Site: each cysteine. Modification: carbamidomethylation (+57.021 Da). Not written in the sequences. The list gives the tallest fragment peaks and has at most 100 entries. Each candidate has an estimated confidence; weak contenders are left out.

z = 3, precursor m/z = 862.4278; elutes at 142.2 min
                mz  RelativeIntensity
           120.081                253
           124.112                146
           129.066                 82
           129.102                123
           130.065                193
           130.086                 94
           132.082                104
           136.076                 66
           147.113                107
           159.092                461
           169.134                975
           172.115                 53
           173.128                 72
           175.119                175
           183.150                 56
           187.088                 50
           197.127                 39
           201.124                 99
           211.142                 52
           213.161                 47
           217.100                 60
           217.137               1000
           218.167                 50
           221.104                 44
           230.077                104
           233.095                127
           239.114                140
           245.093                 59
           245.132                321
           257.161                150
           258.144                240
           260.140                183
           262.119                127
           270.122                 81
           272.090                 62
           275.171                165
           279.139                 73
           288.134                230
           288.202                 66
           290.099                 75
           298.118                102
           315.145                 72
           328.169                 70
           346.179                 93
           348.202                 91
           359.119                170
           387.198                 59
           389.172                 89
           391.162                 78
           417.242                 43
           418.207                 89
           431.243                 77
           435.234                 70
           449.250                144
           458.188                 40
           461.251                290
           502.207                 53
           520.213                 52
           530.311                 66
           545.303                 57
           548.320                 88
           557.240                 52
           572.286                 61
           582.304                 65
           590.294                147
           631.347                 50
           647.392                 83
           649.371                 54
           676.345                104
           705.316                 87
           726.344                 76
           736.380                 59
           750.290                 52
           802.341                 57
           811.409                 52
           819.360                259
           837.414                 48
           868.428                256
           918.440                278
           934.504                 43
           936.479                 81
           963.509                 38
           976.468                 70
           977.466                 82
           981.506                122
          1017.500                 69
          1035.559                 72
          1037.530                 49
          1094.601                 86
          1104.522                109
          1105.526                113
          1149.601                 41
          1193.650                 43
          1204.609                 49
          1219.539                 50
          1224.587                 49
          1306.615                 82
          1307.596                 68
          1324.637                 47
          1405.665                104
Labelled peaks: 147.113 y1, 275.171 y2, 461.251 y3, 590.294 y4, 705.316 y5, 819.360 y6, 918.440 y7, 1017.500 y8, 1405.665 y12, 245.132 b2, 346.179 b3, 129.102 y1-H2O, 130.086 y1-NH3, 257.161 y2-H2O, 258.144 y2-NH3, 572.286 y4-H2O, 802.341 y6-NH3, 328.169 b3-H2O, 631.347 b11-H2O^2+, 217.137 a2, 272.090 internal SSD-H2O, 290.099 internal SSD, 348.202 internal PIH, 359.119 internal NDE, 449.250 internal TPIH, 458.188 internal VNDE, 548.320 internal PIHTV, 647.392 internal PIHTVV, 159.092 imm. W
Call: IMTWTPIHTVVSSDVVNDEWQK
Confidence: 99%
Competing matches: none
Modifications: none
Calculated mass: 2584.2632 Da
Matched intensity: 42%
Bonds covered: 11 of 21
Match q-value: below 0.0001
Residues whose order the peaks leave open: I1-M2, W4-V10, V11-D14
Probable second peptide in the scan: FNEEVQNWMQELR, 2+, precursor 861.90. Ions: 175.119 y1, 262.119 b2, 288.202 y2, 391.162 b3, 545.303 y4, 676.345 y5, 976.468 y7, 1104.522 y8

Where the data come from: Organisms in this study: Candida albicans and Proteus mirabilis HI4320. Sample details: strain: HI4320; medium: KBM cell culture medium; treatment: none (unconditioned medium); time: 5 h. The digestion used trypsin. Instrument of acquisition: Q Exactive HF.